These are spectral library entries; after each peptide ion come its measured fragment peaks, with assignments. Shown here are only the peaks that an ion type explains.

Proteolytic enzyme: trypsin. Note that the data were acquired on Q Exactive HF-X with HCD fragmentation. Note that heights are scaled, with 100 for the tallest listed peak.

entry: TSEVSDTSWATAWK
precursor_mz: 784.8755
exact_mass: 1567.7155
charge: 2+
"ProductMz","rel. int.","annotation"
"102.057","26","imm E"
"129.104","15","y1-H2O"
"130.088","9","y1-NH3"
"147.115","21","y1"
"159.094","9","imm W"
"161.094","27","a2"
"171.079","47","b2-H2O"
"187.110","5","int(VS)"
"189.090","42","b2"
"199.074","11","int(SE-H2O)"
"201.126","25","int(EV-CO)"
"211.111","5","int(EV-H2O)"
"217.085","15","int(SE)"
"229.122","14","int(EV)"
"298.143","8","int(SEV-H2O)"
"300.123","100","b3-H2O"
"304.118","4","int(SDT)"
"316.154","11","int(SEV)"
"318.134","78","b3"
"333.196","27","y2"
"389.208","14","a4"
"399.193","7","b4-H2O"
"404.236","21","y3"
"417.204","15","b4"
"505.284","29","y4"
"576.323","23","y5"
"762.404","17","y6"
"849.438","22","y7"
"950.487","25","y8"
"1134.541","9","y10-H2O"
"1152.547","100","y10"
"1233.600","4","y11-H2O"
"1251.617","30","y11"
"1380.659","9","y12"
$$$$
Assignment confidence: 0.99

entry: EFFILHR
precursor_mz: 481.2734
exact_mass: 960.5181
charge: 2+
"ProductMz","rel. int.","annotation"
"102.057","5","a1"
"110.073","6","imm H"
"120.083","100","imm F"
"175.121","31","y1"
"249.127","55","a2"
"259.112","10","b2-H2O"
"269.681","5","y4^2"
"277.122","19","b2"
"295.152","8","y2-NH3"
"312.183","34","y2"
"343.215","10","y5^2"
"394.212","17","b6^2"
"406.179","12","b3-H2O"
"424.193","5","b3"
"425.268","82","y3"
"472.266","13","prec-H2O^2"
"538.354","46","y4"
"685.424","55","y5"
$$$$
Assignment confidence: 0.98

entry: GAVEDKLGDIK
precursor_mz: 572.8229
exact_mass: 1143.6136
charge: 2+
"ProductMz","rel. int.","annotation"
"101.073","12","a2"
"129.068","10","b2"
"129.104","65","y1-H2O"
"130.088","25","y1-NH3"
"147.115","63","y1"
"228.138","19","b3"
"242.190","9","y2-H2O"
"260.201","100","y2"
"432.250","12","y4"
"450.253","10","y8-H2O^2"
"508.792","23","y9^2"
"545.339","13","y5"
"673.437","11","y6"
"713.389","10","b7"
"788.462","25","y7"
"885.442","43","b9"
"899.496","9","y8-H2O"
"917.504","39","y8"
"1016.577","11","y9"
$$$$
Assignment confidence: 0.99

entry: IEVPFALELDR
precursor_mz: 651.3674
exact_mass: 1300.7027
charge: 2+
"ProductMz","rel. int.","annotation"
"102.057","1","imm E"
"120.083","5","imm F"
"169.136","2","int(VP-CO)"
"175.121","11","y1"
"197.131","3","int(VP)"
"215.142","28","a2"
"217.137","12","int(PF-CO)"
"243.137","100","b2"
"245.132","9","int(PF)"
"290.150","1","y2"
"316.170","7","int(PFA)"
"342.207","8","b3"
"403.236","5","y3"
"429.254","2","int(PFAL)"
"480.768","40","y8^2"
"530.302","7","y9^2"
"532.279","6","y4"
"558.300","2","int(PFALE)"
"645.367","10","y5"
"671.387","1","int(PFALEL)"
"716.403","19","y6"
"863.475","15","y7"
"943.505","1","y8-NH3"
"960.528","87","y8"
"1059.597","13","y9"
"1188.632","2","y10"
$$$$
Assignment confidence: 0.99